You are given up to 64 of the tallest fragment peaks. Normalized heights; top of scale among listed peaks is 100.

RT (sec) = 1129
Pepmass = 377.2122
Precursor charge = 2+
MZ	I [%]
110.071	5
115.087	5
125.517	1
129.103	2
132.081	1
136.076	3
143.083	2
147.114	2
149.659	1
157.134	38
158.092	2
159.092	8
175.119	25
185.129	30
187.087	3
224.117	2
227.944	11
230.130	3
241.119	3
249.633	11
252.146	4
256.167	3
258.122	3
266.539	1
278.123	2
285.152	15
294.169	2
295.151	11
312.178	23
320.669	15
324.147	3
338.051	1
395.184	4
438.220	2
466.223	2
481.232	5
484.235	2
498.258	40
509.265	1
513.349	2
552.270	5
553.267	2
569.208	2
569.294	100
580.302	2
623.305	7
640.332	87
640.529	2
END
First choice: ALATYSK
Certainty: low, 45%
Competing matches: LAATYSK (very low, 10%)
These differ by one swap of neighbours.
Measured neutral mass: 752.410 Da
Identified fragments, assuming the first: y1 at 147.114 | y4 at 498.258 | y4++ at 249.633 | y5 at 569.294 | y5++ at 285.152 | b2 at 185.129 | b3 at 256.167 | y1-H2O at 129.103 | y4-NH3 at 481.232 | y4-NH3++ at 241.119 | y5-NH3 at 552.270 | a2 at 157.134 | immonium Y at 136.076

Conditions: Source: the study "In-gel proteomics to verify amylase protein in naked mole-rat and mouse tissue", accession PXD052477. Species in the dataset: Mus musculus and Heterocephalus glaber. For digestion, trypsin was used. Peptides were fragmented with HCD and the spectra were recorded on Orbitrap Exploris 480.